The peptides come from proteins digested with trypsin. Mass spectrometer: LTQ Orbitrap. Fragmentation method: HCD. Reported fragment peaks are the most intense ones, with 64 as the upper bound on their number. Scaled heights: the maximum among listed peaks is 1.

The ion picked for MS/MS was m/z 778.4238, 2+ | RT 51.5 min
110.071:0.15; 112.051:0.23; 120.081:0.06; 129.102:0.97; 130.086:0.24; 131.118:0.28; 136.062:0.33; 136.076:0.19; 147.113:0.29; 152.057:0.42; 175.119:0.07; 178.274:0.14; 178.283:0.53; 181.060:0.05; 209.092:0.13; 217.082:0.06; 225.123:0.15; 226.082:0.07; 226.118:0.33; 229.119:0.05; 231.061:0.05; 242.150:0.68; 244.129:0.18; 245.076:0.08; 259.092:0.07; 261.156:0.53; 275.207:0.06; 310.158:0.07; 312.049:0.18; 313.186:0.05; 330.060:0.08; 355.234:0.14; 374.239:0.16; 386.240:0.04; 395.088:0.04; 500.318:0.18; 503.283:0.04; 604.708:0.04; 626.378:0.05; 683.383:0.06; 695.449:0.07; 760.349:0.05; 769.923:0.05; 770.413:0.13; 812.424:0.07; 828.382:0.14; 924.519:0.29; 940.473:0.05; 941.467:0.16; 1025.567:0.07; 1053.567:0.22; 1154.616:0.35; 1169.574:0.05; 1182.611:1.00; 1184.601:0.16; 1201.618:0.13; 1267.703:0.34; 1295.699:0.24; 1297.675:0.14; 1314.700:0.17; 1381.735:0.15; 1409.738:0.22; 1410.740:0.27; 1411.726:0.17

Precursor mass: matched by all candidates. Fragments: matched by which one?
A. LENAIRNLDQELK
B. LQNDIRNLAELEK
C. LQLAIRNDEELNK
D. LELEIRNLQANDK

C, LQLAIRNDEELNK.

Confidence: 99%
Fragment assignments:
1182.611	b10
129.102	y1-H2O
242.150	b2
261.156	y2
1154.616	a10
1267.703	a11
924.519	b8
147.113	y1
1410.740	b12 13C
1295.699	b11
130.086	y1-NH3
1053.567	b9
1409.738	b12
244.129	y2-NH3
1314.700	y11
1184.601	y10-NH3
374.239	y3
1381.735	a12
225.123	b2-NH3
1297.675	y11-NH3
355.234	b3
1201.618	y10
245.076	int(DE)
259.092	int(EE)
1025.567	a9
695.449	b6
217.082	int(DE-CO)
313.186	int(QLA)
503.283	y4